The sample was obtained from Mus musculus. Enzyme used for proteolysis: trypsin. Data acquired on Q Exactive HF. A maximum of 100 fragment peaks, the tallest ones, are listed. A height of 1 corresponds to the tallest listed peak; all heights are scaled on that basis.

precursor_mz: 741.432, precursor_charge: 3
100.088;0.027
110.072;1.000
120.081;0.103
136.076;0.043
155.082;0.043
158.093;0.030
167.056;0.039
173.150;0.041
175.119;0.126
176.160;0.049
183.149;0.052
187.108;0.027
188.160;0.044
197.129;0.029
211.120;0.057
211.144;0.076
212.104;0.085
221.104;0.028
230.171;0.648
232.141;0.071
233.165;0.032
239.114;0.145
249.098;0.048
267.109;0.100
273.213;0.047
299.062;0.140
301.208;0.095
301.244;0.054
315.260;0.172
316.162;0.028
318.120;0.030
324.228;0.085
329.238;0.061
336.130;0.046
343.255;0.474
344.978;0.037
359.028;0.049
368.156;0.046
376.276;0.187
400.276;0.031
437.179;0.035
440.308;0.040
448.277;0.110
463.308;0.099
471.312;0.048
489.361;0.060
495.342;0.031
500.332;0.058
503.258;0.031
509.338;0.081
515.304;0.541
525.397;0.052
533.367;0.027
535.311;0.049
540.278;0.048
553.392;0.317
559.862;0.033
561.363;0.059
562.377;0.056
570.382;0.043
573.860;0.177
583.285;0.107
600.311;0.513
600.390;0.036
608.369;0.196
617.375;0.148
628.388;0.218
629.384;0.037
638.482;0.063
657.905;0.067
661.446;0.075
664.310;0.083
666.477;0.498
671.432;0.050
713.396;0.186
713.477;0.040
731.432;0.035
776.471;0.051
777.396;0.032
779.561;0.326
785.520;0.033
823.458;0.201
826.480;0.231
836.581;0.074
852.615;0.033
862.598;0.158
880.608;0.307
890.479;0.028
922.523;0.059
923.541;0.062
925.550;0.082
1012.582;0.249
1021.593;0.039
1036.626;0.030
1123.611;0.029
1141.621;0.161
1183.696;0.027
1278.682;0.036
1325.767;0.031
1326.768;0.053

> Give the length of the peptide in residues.
18 residues in total.

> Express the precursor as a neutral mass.
The value is 2221.274 Da, the product of (m/z − 1.00728) and 3.

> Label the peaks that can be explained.
110.072 = imm H | 230.171 = cleaved tag | 600.311 = y6-CH4SO | 666.477 = b4 | 343.255 = b1 | 779.561 = b5 | 553.392 = b3 | 880.608 = b6 | 1012.582 = y10-CH4SO | 826.480 = y8-CH4SO | 608.369 = b9-H2O 2+ | 713.396 = y7-CH4SO | 573.860 = b8 2+ | 315.260 = a1 | 1141.621 = y11-CH4SO | 862.598 = b6-H2O | 617.375 = b9 2+ | 175.119 = y1 | 324.228 = int. PLL | 212.104 = y3 2+ | 664.310 = y6 | 925.550 = y9-CH4SO | 509.338 = b7 2+ | 657.905 = b10-H2O 2+ | 638.482 = a4 | 500.332 = b7-H2O 2+ | 525.397 = a3 | 368.156 = int. THE | 440.308 = b2 | 1278.682 = y12-CH4SO | 852.615 = a6 | 777.396 = y7 | 503.258 = y5-CH4SO | 158.093 = y1-NH3 | 890.479 = y8

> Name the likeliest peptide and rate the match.
(tmt)-LPLLLTHESVLLPGSTM(ox)R
Estimated confidence: 0.99

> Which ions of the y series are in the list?
y1, y3, y6, y7 and y8.